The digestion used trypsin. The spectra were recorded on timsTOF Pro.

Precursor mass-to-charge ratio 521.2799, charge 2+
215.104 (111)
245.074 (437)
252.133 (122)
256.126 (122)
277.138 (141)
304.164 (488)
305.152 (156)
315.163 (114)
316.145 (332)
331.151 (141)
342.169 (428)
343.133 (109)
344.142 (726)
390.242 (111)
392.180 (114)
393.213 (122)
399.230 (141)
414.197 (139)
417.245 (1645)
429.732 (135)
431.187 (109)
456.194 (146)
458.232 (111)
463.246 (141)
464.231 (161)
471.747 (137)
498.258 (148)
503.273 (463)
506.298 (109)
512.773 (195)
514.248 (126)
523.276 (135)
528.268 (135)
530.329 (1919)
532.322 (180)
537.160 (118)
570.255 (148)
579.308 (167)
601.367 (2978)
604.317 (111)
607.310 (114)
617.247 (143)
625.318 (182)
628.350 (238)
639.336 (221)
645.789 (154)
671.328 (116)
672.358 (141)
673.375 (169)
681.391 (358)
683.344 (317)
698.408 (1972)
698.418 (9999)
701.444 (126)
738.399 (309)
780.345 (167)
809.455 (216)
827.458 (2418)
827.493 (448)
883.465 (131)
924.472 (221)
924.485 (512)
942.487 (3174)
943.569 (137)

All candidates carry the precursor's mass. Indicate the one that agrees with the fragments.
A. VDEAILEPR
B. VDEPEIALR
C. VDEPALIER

C.

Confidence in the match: 0.99
Peak annotations: y2 at 304.164 | y3 at 417.245 | y4 at 530.329 | y5 at 601.367 | y6 at 698.418 | y7 at 827.458 | y8 at 942.487 | y8^2 at 471.747 | b2 at 215.104 | b3 at 344.142 | b6 at 625.318 | b7 at 738.399 | y3-18 at 399.230 | y6-17 at 681.391 | y7-18 at 809.455 | y8-18 at 924.485 | b6-18 at 607.310 | parent-17^2 at 512.773 | internal DE at 245.074